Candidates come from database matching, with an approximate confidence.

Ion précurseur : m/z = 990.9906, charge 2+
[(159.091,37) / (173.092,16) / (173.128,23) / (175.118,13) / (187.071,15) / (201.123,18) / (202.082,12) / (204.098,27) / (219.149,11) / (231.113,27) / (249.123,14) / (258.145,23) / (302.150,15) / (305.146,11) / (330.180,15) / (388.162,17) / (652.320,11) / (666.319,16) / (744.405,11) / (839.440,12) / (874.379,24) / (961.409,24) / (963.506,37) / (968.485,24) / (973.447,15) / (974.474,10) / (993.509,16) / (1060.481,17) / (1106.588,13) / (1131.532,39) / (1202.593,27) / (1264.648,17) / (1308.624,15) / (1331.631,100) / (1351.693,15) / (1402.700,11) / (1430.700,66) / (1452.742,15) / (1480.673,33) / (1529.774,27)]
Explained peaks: 204.098 (y2 +AN); 305.146 (y3 +T); 201.123 (b2 +SL); 258.145 (b3 +G); 839.440 (b8); 968.485 (b9 +E); 1202.593 (b11 +YA); 1331.631 (b12 +E); 666.319 (b12++); 1430.700 (b13 +V); 1529.774 (b14 +V); 187.071 (y2-NH3); 173.128 (a2); 1402.700 (a13); 173.092 (internal TA); 231.113 (internal FT-H2O); 249.123 (internal FT)
Matches:
1. SLGISPFHEYAEVVFTAN (confidence 99%)
Molecular formula: C92H133N21O28
Bond coverage: 10 of 17
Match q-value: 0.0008
From protein: Transthyretin (TTR, A0A6J2BQ58)
Species: Zalophus californianus
Precursor neutral mass: 1979.967 Da
Stretches of unproven order: S1-L2, I4-H8, Y10-A11, A17-N18

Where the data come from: Organism: Zalophus californianus. Sample conditions: material: cerebrospinal fluid; setting: stranded animals in rehabilitation, collected post-mortem. Proteolytic enzyme: trypsin. MS/MS acquired on Orbitrap Fusion Lumos.